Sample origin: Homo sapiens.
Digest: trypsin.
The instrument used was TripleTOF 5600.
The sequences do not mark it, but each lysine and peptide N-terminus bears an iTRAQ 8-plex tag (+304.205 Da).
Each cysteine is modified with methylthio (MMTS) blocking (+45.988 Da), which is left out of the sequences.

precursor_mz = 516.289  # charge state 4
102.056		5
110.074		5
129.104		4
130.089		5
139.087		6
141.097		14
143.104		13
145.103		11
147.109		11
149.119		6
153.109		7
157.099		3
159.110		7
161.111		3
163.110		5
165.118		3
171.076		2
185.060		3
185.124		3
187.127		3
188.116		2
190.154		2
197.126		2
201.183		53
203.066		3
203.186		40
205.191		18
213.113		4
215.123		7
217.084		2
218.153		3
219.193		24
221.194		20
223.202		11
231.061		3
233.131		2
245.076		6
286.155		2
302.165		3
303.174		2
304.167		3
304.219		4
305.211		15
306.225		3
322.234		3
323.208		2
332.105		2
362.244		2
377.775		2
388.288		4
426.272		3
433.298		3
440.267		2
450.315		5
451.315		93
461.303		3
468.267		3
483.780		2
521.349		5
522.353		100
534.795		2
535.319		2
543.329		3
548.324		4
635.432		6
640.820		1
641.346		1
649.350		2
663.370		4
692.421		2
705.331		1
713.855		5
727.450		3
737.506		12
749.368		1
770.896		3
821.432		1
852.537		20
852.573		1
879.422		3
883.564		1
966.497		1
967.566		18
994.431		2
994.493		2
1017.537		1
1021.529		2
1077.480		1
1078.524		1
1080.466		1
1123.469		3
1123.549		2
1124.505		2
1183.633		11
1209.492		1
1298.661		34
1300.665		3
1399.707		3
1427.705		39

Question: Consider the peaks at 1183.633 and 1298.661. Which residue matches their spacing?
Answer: The gap equals 115.028 and corresponds to aspartate (D), which has a residue mass of 115.027.

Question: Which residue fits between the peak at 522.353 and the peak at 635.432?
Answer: A difference of 113.079 is observed; it matches leucine or isoleucine (L/I), residue mass 113.084.

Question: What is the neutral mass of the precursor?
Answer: (m/z − 1.00728) × 4 = 2061.127 Da.

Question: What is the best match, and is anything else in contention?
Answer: KDDTDDEIAK, high, 99%

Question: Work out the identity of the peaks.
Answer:
203.066: internal-DD-28
231.061: internal-DD
245.076: internal-DE
305.211: tag ion
332.105: internal-DDT
451.315: y1
522.353: y2
635.432: y3
640.820: b6-18(2+)
737.506: b1
770.896: b8(2+)
852.537: b2
967.566: b3
1183.633: b5
1298.661: b6
1399.707: a7
1427.705: b7